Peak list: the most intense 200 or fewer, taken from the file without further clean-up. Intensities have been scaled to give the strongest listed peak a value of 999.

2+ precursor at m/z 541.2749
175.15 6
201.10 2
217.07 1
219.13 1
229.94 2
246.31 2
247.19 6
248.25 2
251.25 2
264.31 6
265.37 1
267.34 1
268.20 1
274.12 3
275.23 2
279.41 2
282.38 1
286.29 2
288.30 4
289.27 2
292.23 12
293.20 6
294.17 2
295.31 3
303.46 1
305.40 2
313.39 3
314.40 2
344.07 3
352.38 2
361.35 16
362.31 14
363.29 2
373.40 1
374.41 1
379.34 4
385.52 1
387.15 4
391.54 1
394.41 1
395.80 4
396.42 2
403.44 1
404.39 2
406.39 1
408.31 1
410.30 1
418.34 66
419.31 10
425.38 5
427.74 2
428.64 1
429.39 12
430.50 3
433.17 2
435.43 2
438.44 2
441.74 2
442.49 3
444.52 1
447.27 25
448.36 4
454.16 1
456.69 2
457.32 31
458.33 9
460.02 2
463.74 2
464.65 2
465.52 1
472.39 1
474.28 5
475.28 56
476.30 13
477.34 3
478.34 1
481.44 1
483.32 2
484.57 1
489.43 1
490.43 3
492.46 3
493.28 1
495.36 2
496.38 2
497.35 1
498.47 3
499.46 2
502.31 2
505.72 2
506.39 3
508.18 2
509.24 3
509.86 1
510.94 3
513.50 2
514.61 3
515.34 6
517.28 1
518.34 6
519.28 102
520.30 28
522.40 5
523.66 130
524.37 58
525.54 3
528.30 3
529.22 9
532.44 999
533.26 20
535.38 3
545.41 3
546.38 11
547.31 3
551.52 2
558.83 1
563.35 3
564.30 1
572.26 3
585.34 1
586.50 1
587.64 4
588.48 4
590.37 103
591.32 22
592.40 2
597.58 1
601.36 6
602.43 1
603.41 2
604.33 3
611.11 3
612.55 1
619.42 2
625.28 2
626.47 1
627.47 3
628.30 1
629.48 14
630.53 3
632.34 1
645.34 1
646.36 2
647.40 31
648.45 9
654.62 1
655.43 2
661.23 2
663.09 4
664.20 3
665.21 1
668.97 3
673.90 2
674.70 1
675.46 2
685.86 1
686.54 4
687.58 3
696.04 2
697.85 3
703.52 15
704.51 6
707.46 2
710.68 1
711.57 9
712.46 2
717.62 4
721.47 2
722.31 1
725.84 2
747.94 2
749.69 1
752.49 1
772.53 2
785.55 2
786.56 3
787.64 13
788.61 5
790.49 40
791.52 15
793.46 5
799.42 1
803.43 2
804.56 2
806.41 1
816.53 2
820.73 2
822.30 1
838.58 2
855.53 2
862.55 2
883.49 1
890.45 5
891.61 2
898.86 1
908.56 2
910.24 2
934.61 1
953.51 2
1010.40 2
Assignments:
m/z 418.34: y3
m/z 519.28: y4
m/z 590.37: y5
m/z 790.49: y7
m/z 475.28: b4-NH3
m/z 647.40: b6-NH3
m/z 532.44: prec-H2O^2+
m/z 419.31: y3 M+1
m/z 476.30: b4-NH3 M+1
m/z 520.30: y4 M+1
m/z 591.32: y5 M+1
m/z 648.45: b6-NH3 M+1
m/z 791.52: y7 M+1
First choice: QYSLATGWR [0.99]
Modified residues: none
Molecular formula: C49H72N14O14
Observed mass: 1080.535 Da
Stretches of unproven order: Q1-Y2, S3-L4, G7-R9

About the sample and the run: Organisms in this study: Bathymodiolus thermophilus and Bathymodiolus azoricus. Conditions of this sample: material: gill tissue. Cleaved with trypsin. Low-resolution MS/MS; allow 0.5 m/z on fragment masses.